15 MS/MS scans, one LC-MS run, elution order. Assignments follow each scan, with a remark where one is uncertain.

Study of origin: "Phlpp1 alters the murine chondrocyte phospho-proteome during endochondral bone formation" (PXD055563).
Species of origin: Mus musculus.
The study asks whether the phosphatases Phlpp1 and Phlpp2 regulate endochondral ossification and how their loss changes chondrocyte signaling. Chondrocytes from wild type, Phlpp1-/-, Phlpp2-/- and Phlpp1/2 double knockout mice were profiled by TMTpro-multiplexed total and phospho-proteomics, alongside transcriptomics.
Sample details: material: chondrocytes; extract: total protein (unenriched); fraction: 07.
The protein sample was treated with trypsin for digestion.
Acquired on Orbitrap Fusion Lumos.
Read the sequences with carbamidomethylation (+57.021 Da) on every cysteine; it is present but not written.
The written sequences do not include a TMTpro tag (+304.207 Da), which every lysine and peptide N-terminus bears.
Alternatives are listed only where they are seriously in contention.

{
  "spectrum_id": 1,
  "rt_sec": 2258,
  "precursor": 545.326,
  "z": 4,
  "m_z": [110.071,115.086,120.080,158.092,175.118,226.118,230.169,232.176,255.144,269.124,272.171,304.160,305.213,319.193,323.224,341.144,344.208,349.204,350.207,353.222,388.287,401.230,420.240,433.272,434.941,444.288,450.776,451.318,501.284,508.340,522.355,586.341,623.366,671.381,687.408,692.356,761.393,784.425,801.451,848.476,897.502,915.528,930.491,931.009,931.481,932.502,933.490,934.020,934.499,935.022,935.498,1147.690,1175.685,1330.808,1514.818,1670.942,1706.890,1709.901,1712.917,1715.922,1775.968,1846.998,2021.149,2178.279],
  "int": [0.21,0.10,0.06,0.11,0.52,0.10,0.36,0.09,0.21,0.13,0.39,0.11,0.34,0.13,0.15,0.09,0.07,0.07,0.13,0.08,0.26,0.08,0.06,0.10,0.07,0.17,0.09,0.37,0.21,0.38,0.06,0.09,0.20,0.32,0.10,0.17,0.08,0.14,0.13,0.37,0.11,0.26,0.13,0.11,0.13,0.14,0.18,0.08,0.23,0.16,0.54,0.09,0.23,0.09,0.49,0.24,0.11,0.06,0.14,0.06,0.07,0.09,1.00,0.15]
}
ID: RPENPKPQDGK
Reliability: 0.99
Molecular formula: C77[13C]21H163N21[15N]6O27
Bonds covered: 6 of 10
Ions assigned: 451.318 = y1 | 508.340 = y2 | 623.366 = y3 | 848.476 = y5 | 687.408 = b3 | 344.208 = b3++ | 801.451 = b4 | 401.230 = b4++ | 1330.808 = b6 | 1670.942 = b9 | 784.425 = b4-NH3 | 2178.279 = precursor | 305.213 = tag ion

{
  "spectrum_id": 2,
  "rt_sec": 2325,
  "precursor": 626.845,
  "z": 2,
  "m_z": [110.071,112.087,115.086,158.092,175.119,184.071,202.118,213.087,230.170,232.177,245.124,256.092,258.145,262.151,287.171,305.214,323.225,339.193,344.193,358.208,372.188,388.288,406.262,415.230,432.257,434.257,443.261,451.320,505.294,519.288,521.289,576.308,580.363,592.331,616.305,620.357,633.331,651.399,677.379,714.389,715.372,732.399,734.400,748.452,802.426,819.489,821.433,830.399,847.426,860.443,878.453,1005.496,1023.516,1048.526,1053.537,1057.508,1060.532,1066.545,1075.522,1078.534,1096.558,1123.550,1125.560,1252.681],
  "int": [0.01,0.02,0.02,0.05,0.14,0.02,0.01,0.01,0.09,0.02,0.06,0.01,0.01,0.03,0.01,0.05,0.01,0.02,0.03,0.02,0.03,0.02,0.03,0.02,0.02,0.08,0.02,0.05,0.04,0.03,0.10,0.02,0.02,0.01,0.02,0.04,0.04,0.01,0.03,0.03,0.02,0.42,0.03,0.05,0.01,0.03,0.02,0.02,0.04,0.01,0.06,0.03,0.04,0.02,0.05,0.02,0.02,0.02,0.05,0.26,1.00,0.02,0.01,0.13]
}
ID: TDVGGSGLSR
Reliability: 0.99
Molecular formula: C45[13C]7H90N14[15N]2O19
Bonds covered: 9 of 9
Ions assigned: 175.119 = y1 | 262.151 = y2 | 432.257 = y4 | 519.288 = y5 | 576.308 = y6 | 633.331 = y7 | 732.399 = y8 | 847.426 = y9 | 406.262 = b1 | 521.289 = b2 | 620.357 = b3 | 677.379 = b4 | 734.400 = b5 | 821.433 = b6 | 878.453 = b7 | 158.092 = y1-NH3 | 245.124 = y2-NH3 | 358.208 = y3-NH3 | 415.230 = y4-NH3 | 616.305 = y7-NH3 | 714.389 = y8-H2O | 715.372 = y8-NH3 | 830.399 = y9-NH3 | 860.443 = b7-H2O | 1252.681 = precursor | 258.145 = int(SGL) | 112.087 = R-NH3 immonium | 305.214 = tag ion

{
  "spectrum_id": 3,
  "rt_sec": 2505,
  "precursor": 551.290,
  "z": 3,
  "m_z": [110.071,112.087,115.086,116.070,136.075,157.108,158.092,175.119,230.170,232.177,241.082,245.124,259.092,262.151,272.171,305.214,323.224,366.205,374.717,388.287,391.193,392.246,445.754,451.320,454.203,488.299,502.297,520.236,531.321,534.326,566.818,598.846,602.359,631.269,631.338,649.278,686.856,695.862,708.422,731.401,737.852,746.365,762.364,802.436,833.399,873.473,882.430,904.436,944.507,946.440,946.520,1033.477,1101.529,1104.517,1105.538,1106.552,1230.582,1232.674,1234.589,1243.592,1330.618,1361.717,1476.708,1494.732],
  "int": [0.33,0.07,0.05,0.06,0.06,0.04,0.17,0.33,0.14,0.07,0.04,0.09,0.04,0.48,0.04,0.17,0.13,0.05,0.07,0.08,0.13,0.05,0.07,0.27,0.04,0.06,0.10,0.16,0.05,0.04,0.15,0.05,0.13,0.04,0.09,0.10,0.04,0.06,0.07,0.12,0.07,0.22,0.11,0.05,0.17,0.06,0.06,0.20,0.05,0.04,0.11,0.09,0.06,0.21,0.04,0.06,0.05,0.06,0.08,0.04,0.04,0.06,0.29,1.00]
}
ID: SRAEAALEEESR
Reliability: 0.99
Molecular formula: C61[13C]7H115N19[15N]2O26
Bonds covered: 11 of 11
Ions assigned: 175.119 = y1 | 262.151 = y2 | 391.193 = y3 | 520.236 = y4 | 649.278 = y5 | 762.364 = y6 | 833.399 = y7 | 904.436 = y8 | 1033.477 = y9 | 1104.517 = y10 | 392.246 = b1 | 374.717 = b4++ | 445.754 = b6++ | 502.297 = b7++ | 566.818 = b8++ | 631.338 = b9++ | 695.862 = b10++ | 157.108 = y1-H2O | 158.092 = y1-NH3 | 245.124 = y2-NH3 | 631.269 = y5-H2O | 1243.592 = y11-NH3 | 531.321 = b2-NH3 | 602.359 = b3-NH3 | 731.401 = b4-NH3 | 366.205 = b4-NH3++ | 802.436 = b5-NH3 | 873.473 = b6-NH3 | 686.856 = b10-H2O++ | 241.082 = int(EE-H2O) | 259.092 = int(EE) | 112.087 = R-NH3 immonium | 305.214 = tag ion

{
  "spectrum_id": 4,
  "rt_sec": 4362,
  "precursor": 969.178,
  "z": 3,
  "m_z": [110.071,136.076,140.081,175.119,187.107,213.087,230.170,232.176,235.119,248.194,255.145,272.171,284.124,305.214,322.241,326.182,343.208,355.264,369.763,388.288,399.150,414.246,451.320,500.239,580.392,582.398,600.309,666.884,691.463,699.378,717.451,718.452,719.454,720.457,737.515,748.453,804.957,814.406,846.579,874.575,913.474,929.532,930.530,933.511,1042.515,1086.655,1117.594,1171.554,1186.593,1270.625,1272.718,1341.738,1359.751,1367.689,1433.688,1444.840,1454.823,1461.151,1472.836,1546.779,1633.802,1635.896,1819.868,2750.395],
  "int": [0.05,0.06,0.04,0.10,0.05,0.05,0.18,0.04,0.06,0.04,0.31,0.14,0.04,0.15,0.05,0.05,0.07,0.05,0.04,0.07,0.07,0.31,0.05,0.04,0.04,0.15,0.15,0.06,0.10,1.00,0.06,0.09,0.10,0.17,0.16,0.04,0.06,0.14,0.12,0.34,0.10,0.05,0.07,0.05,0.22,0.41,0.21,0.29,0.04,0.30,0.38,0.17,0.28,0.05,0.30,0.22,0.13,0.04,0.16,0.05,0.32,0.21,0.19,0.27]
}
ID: KHPDADSLYVEEVDVGEAAPR
Reliability: 0.99
Molecular formula: C115[13C]14H203N29[15N]4O42
Bonds covered: 17 of 20
Ions assigned: 175.119 = y1 | 272.171 = y2 | 343.208 = y3 | 414.246 = y4 | 600.309 = y6 | 699.378 = y7 | 814.406 = y8 | 913.474 = y9 | 1042.515 = y10 | 1171.554 = y11 | 1270.625 = y12 | 1433.688 = y13 | 1546.779 = y14 | 1633.802 = y15 | 1819.868 = y17 | 737.515 = b1 | 874.575 = b2 | 1086.655 = b4 | 1272.718 = b6 | 1359.751 = b7 | 1472.836 = b8 | 1635.896 = b9 | 255.145 = y2-NH3 | 326.182 = y3-NH3 | 1341.738 = b7-H2O | 1454.823 = b8-H2O | 846.579 = a2 | 1444.840 = a8 | 213.087 = int(PD) | 235.119 = int(HP) | 284.124 = int(PDA) | 399.150 = int(PDAD) | 110.071 = H immonium | 136.076 = Y immonium | 305.214 = tag ion

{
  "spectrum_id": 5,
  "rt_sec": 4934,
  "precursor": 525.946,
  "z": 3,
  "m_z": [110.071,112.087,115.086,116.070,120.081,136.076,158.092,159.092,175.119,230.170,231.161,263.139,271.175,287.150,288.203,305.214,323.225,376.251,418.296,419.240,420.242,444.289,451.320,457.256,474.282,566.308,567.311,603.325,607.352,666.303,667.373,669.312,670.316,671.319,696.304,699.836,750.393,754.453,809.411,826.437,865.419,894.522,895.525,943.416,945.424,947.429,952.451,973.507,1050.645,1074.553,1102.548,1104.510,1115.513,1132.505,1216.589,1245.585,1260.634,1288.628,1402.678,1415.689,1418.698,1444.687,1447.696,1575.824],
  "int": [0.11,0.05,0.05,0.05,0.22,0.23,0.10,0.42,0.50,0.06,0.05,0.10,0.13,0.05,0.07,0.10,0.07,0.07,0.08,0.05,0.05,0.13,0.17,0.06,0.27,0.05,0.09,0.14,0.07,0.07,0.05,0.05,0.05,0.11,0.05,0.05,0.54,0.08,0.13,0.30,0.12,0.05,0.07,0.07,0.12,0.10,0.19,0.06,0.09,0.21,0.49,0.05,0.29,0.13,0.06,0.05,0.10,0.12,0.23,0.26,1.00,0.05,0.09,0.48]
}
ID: RYSDFEWLR
Reliability: 0.99
Molecular formula: C67[13C]7H107N17[15N]2O19
Bonds covered: 8 of 8
Ions assigned: 175.119 = y1 | 288.203 = y2 | 474.282 = y3 | 603.325 = y4 | 750.393 = y5 | 865.419 = y6 | 952.451 = y7 | 1115.513 = y8 | 231.161 = b1++ | 826.437 = b4 | 973.507 = b5 | 1102.548 = b6 | 1288.628 = b7 | 158.092 = y1-NH3 | 271.175 = y2-NH3 | 457.256 = y3-NH3 | 607.352 = b2-NH3 | 809.411 = b4-NH3 | 1074.553 = a6 | 1260.634 = a7 | 1575.824 = precursor | 112.087 = R-NH3 immonium | 120.081 = F immonium | 136.076 = Y immonium | 159.092 = W immonium | 305.214 = tag ion

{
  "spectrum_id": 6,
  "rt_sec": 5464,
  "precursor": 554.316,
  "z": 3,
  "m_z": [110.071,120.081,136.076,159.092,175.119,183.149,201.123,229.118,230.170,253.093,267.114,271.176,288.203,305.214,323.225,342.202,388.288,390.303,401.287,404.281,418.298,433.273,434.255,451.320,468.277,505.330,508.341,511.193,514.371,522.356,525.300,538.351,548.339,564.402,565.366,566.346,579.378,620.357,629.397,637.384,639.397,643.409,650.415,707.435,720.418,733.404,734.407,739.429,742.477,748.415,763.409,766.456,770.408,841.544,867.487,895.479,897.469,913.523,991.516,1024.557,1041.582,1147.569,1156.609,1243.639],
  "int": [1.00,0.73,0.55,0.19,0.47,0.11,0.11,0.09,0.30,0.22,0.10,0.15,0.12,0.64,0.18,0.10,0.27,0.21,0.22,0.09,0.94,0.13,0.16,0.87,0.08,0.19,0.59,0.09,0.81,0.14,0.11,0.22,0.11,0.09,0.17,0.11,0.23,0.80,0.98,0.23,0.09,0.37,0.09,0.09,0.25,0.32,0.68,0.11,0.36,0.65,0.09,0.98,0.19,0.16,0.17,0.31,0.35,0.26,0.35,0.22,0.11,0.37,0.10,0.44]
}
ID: LSDQFHDILIR
Reliability: 0.99
Molecular formula: C69[13C]7H122N18[15N]2O21
Bonds covered: 10 of 10
Ions assigned: 175.119 = y1 | 288.203 = y2 | 401.287 = y3 | 514.371 = y4 | 629.397 = y5 | 766.456 = y6 | 913.523 = y7 | 1041.582 = y8 | 1156.609 = y9 | 1243.639 = y10 | 418.298 = b1 | 505.330 = b2 | 620.357 = b3 | 748.415 = b4 | 895.479 = b5 | 1147.569 = b7 | 271.176 = y2-NH3 | 1024.557 = y8-NH3 | 390.303 = a1 | 720.418 = a4 | 867.487 = a5 | 201.123 = int(DI-CO) | 229.118 = int(DI) | 253.093 = int(HD) | 342.202 = int(DIL) | 110.071 = H immonium | 120.081 = F immonium | 305.214 = tag ion

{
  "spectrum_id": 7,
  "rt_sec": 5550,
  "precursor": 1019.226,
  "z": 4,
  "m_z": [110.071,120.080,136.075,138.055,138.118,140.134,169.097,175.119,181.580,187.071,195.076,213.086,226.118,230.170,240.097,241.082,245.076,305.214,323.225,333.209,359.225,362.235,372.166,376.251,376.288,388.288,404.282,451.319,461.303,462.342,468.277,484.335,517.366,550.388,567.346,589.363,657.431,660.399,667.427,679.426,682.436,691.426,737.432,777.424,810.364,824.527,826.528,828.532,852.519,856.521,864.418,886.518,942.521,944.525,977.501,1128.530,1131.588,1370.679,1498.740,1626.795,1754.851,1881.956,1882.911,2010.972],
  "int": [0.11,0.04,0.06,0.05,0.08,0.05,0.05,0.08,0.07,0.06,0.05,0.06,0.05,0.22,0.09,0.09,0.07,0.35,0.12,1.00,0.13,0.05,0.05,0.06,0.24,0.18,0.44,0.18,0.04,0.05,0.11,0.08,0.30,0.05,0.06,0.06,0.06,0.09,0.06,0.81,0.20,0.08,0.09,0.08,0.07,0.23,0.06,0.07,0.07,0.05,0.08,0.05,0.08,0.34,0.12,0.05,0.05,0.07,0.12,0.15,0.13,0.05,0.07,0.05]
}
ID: AACEQLHQQQQQQQEETTAATLLLQGEEEGEED
Reliability: 0.90
Molecular formula: C160[13C]7H266N46[15N]2O68S
Bonds covered: 9 of 32
Ions assigned: 376.251 = b1 | 864.418 = b5 | 977.501 = b6 | 1370.679 = b9 | 1498.740 = b10 | 1626.795 = b11 | 1754.851 = b12 | 1882.911 = b13 | 2010.972 = b14 | 245.076 = y2-H2O | 110.071 = H immonium | 305.214 = tag ion

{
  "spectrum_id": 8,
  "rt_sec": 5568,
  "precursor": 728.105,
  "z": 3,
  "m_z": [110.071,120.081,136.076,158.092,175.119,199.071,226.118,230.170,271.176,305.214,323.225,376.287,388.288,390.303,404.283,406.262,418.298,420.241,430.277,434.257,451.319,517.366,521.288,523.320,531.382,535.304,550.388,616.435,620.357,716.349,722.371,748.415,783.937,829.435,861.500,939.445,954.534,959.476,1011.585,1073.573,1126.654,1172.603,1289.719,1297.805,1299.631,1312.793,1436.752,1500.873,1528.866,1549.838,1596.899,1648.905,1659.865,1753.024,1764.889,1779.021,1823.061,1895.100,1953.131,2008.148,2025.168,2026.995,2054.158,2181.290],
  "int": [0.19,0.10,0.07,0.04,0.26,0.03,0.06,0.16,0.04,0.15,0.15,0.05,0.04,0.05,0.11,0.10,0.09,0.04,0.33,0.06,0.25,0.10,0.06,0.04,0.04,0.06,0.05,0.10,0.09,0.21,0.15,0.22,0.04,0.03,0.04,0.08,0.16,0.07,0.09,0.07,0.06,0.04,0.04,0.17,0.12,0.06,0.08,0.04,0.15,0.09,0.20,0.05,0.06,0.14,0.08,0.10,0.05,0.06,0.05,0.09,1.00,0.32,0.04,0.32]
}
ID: VLVLGATNRPQALDAALR
Reliability: 0.90
Molecular formula: C90[13C]7H169N27[15N]2O27
Bonds covered: 7 of 17
Ions assigned: 175.119 = y1 | 430.277 = y4 | 954.534 = y9 | 783.937 = y15++ | 1779.021 = y17 | 404.283 = b1 | 517.366 = b2 | 616.435 = b3 | 1753.024 = b14 | 1895.100 = b16 | 158.092 = y1-NH3 | 271.176 = y2-NH3 | 420.241 = y8-H2O++ | 1436.752 = y14-NH3 | 1549.838 = y15-NH3 | 1648.905 = y16-NH3 | 376.287 = a1 | 305.214 = tag ion

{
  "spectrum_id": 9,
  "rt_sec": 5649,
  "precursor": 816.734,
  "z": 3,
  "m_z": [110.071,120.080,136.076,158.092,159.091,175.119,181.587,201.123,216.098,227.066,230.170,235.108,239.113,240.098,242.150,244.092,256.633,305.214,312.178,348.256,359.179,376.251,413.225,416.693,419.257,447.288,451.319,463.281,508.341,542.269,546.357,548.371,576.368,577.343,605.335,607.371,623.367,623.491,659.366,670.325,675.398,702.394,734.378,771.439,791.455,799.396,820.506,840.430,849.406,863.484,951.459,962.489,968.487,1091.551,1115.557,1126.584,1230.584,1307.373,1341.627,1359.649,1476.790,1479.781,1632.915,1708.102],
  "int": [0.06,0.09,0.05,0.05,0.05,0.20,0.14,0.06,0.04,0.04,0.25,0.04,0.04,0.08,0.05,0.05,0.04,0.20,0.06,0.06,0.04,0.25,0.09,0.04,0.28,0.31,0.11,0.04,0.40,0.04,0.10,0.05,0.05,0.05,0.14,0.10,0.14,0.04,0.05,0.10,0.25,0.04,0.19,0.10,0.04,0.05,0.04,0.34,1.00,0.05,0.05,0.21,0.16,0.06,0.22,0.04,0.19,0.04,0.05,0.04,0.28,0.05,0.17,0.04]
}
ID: NWEDLQQDFQGIQETHR
Reliability: 0.99
Molecular formula: C100[13C]7H159N29[15N]2O35
Bonds covered: 14 of 16
Ions assigned: 175.119 = y1 | 312.178 = y2 | 413.225 = y3 | 542.269 = y4 | 670.325 = y5 | 840.430 = y7 | 968.487 = y8 | 1115.557 = y9 | 1230.584 = y10 | 419.257 = b1 | 605.335 = b2 | 734.378 = b3 | 849.406 = b4 | 962.489 = b5 | 158.092 = y1-NH3 | 951.459 = y8-NH3 | 1341.627 = y11-NH3 | 577.343 = a2 | 216.098 = int(QD-CO) | 239.113 = int(TH) | 242.150 = int(LQ) | 244.092 = int(QD) | 110.071 = H immonium | 120.080 = F immonium | 159.091 = W immonium | 305.214 = tag ion

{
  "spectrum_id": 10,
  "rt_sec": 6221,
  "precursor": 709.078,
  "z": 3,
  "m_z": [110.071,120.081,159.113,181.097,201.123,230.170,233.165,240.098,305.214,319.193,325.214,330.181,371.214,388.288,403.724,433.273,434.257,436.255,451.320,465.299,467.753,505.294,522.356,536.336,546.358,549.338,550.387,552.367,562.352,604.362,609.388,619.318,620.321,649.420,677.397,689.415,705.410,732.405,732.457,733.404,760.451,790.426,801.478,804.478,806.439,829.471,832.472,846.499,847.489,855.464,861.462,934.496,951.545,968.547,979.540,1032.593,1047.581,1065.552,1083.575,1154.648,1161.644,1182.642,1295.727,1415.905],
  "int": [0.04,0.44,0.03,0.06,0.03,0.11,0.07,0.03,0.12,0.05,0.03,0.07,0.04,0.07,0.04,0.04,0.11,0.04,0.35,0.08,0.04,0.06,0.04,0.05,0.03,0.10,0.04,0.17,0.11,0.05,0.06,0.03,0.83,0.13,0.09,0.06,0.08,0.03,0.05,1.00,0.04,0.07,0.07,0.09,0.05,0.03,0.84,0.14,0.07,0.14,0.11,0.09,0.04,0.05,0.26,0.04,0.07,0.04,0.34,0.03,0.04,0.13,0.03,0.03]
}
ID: MIQEQLAEVAVSAK
Reliability: 0.90
Molecular formula: C81[13C]14H163N19[15N]4O28S
Bonds covered: 9 of 13
Ions assigned: 451.320 = y1 | 522.356 = y2 | 609.388 = y3 | 436.255 = b1 | 549.338 = b2 | 677.397 = b3 | 806.439 = b4 | 934.496 = b5 | 1047.581 = b6 | 305.214 = tag ion

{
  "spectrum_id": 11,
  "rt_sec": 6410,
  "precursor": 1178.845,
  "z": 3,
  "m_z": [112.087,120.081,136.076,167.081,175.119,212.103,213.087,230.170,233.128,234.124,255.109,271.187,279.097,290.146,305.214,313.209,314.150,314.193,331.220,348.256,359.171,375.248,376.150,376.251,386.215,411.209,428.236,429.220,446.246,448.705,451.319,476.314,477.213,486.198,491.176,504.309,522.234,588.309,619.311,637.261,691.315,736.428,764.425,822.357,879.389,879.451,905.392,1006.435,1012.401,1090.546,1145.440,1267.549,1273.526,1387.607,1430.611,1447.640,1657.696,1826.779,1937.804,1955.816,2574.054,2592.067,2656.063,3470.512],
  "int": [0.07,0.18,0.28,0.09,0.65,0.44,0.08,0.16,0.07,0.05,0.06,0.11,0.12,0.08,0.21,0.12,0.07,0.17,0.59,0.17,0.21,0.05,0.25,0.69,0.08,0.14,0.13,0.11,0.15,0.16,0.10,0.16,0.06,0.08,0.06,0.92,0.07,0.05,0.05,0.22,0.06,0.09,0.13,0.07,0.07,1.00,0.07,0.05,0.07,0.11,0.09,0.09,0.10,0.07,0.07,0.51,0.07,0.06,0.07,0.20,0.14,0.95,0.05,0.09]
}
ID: AQPYDPNFYDETYDYGGFTM(ox)MFDDRR
Reliability: 0.80
Could also be: AQPYDPNFYDETYDYGGFTMM(ox)FDDRR - 0.10
The doubt is over which residue is modified.
Ions assigned (first sequence): 175.119 = y1 | 331.220 = y2 | 446.246 = y3 | 2656.063 = y21 | 376.251 = b1 | 504.309 = b2 | 764.425 = b4 | 879.451 = b5 | 1090.546 = b7 | 313.209 = y2-H2O | 314.193 = y2-NH3 | 428.236 = y3-H2O | 429.220 = y3-NH3 | 691.315 = y5-NH3 | 822.357 = y6-NH3 | 1447.640 = y12-CH4SO | 1826.779 = y15-CH4SO | 1955.816 = y16-CH4SO | 2592.067 = y21-CH4SO | 348.256 = a1 | 476.314 = a2 | 736.428 = a4 | 212.103 = int(PN) | 213.087 = int(DP) | 279.097 = int(YD) | 359.171 = int(PNF) | 376.150 = int(PYD) | 522.234 = int(PNFY) | 637.261 = int(PNFYD) | 112.087 = R-NH3 immonium | 120.081 = F immonium | 136.076 = Y immonium | 305.214 = tag ion

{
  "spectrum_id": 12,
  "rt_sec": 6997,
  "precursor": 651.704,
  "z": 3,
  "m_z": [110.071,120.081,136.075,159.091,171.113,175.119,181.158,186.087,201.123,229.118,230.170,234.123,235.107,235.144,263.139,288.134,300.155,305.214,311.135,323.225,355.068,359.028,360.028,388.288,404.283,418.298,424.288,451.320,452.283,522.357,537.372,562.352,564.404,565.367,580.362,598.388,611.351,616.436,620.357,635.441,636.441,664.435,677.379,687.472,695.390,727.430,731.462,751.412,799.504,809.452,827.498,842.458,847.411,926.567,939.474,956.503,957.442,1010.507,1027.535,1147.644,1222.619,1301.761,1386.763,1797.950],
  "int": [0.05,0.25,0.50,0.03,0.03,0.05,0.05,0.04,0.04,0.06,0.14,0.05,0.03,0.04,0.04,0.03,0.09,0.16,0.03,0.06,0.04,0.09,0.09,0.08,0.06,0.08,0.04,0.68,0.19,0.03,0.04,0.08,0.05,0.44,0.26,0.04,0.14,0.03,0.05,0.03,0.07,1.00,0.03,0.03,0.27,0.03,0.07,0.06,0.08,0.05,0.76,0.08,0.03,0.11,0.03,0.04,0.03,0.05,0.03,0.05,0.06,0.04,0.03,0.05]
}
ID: FLVYVANFDEK
Reliability: 0.99
Molecular formula: C81[13C]14H143N15[15N]4O24
Bonds covered: 10 of 10
Ions assigned: 451.320 = y1 | 580.362 = y2 | 695.390 = y3 | 842.458 = y4 | 956.503 = y5 | 1027.535 = y6 | 751.412 = y10++ | 452.283 = b1 | 565.367 = b2 | 664.435 = b3 | 827.498 = b4 | 926.567 = b5 | 562.352 = y2-H2O | 677.379 = y3-H2O | 939.474 = y5-NH3 | 1010.507 = y6-NH3 | 424.288 = a1 | 537.372 = a2 | 636.441 = a3 | 799.504 = a4 | 171.113 = int(VA) | 186.087 = int(AN) | 235.144 = int(VY-CO) | 263.139 = int(VY) | 120.081 = F immonium | 136.075 = Y immonium | 305.214 = tag ion

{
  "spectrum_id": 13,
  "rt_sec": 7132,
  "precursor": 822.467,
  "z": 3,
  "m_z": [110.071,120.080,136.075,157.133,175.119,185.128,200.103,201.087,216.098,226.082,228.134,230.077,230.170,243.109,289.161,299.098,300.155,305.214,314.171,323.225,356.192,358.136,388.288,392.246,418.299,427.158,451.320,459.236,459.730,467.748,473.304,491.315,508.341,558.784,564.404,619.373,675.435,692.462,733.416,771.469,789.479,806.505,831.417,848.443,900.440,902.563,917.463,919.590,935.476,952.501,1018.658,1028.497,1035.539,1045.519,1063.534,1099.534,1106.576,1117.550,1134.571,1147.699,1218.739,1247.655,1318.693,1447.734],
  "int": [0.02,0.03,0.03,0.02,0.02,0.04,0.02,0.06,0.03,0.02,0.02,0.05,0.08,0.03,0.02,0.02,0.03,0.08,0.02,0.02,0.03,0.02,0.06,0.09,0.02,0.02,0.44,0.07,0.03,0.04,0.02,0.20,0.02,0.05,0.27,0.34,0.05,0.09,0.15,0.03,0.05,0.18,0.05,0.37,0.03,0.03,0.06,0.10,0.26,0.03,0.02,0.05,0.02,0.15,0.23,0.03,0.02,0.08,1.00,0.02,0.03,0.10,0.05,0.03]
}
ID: SVQNDSQALAEVLNQLK
Reliability: 0.99
Molecular formula: C94[13C]14H183N25[15N]4O35
Bonds covered: 16 of 16
Ions assigned: 451.320 = y1 | 564.404 = y2 | 692.462 = y3 | 806.505 = y4 | 919.590 = y5 | 1018.658 = y6 | 1147.699 = y7 | 1218.739 = y8 | 392.246 = b1 | 491.315 = b2 | 619.373 = b3 | 733.416 = b4 | 848.443 = b5 | 935.476 = b6 | 1063.534 = b7 | 1134.571 = b8 | 1247.655 = b9 | 1318.693 = b10 | 1447.734 = b11 | 675.435 = y3-NH3 | 789.479 = y4-NH3 | 902.563 = y5-NH3 | 473.304 = b2-H2O | 831.417 = b5-NH3 | 917.463 = b6-H2O | 1045.519 = b7-H2O | 1117.550 = b8-NH3 | 1035.539 = a7 | 1106.576 = a8 | 157.133 = int(AL-CO) | 185.128 = int(AL) | 200.103 = int(QA) | 201.087 = int(AE) | 216.098 = int(SQ) | 228.134 = int(VQ) | 230.077 = int(ND) | 243.109 = int(QN) | 300.155 = int(AEV) | 314.171 = int(LAE) | 356.192 = int(LNQ) | 358.136 = int(QND) | 305.214 = tag ion

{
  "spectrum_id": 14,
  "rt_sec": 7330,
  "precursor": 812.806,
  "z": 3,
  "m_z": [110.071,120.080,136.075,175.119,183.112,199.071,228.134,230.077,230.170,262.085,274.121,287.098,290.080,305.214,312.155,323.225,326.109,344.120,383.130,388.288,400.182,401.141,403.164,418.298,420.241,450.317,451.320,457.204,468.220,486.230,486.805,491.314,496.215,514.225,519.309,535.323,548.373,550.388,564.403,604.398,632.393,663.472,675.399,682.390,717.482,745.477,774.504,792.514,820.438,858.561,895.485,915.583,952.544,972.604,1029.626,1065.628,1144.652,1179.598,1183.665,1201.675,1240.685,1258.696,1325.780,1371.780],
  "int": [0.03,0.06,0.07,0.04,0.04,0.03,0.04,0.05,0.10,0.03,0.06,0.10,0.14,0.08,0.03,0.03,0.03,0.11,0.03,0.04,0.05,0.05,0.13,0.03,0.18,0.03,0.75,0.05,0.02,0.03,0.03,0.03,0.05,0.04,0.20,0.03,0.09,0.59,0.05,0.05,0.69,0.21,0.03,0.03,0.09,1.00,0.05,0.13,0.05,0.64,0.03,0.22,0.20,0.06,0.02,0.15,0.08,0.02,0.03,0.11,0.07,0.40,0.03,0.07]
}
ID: DVLILGGGDGGILCEIVK
Reliability: 0.99
Molecular formula: C96[13C]14H188N22[15N]4O32S
Bonds covered: 17 of 17
Ions assigned: 451.320 = y1 | 550.388 = y2 | 663.472 = y3 | 792.514 = y4 | 952.544 = y5 | 1065.628 = y6 | 420.241 = b1 | 519.309 = b2 | 632.393 = b3 | 745.477 = b4 | 858.561 = b5 | 915.583 = b6 | 972.604 = b7 | 1029.626 = b8 | 1144.652 = b9 | 1201.675 = b10 | 1258.696 = b11 | 1371.780 = b12 | 774.504 = y4-H2O | 1183.665 = b10-H2O | 1240.685 = b11-H2O | 491.314 = a2 | 604.398 = a3 | 717.482 = a4 | 228.134 = int(LGG) | 230.077 = int(GGD) | 262.085 = int(CE-CO) | 274.121 = int(LC) | 287.098 = int(GGGD) | 290.080 = int(CE) | 403.164 = int(LCE) | 305.214 = tag ion

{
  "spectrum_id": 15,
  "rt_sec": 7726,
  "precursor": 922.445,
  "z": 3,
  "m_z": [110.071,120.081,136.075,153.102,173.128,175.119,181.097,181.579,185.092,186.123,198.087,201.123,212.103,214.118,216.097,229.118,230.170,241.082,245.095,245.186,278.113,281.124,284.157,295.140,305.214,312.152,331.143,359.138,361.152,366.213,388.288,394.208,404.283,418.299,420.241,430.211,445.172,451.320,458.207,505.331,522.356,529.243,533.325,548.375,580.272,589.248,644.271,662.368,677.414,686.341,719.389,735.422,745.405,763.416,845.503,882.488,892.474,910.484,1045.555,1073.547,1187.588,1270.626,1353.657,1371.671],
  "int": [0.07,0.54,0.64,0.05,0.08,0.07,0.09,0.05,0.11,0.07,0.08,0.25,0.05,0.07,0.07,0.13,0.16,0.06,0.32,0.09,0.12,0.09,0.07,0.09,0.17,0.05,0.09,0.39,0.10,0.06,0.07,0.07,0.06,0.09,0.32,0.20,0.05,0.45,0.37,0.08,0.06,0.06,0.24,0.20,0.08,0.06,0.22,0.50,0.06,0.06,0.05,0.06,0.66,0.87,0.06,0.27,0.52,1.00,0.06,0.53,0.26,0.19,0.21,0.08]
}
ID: DIETFYNTTVEEM(ox)PMNVADLI
Reliability: 0.55
Could also be: DIETFYNTTVEEMPM(ox)NVADLI - 0.35
The doubt is over which residue is modified.
Ions assigned (first sequence): 245.186 = y2 | 420.241 = b1 | 533.325 = b2 | 662.368 = b3 | 763.416 = b4 | 910.484 = b5 | 1073.547 = b6 | 1187.588 = b7 | 745.405 = b4-H2O | 892.474 = b5-H2O | 1270.626 = b8-H2O | 1371.671 = b9-H2O | 505.331 = a2 | 735.422 = a4 | 882.488 = a5 | 1045.555 = a6 | 173.128 = int(TV-CO) | 186.123 = int(NV-CO) | 198.087 = int(NT-H2O) | 201.123 = int(TV) | 214.118 = int(NV) | 216.097 = int(NT) | 229.118 = int(VE) | 245.095 = int(M(ox)P) | 278.113 = int(YN) | 120.081 = F immonium | 136.075 = Y immonium | 305.214 = tag ion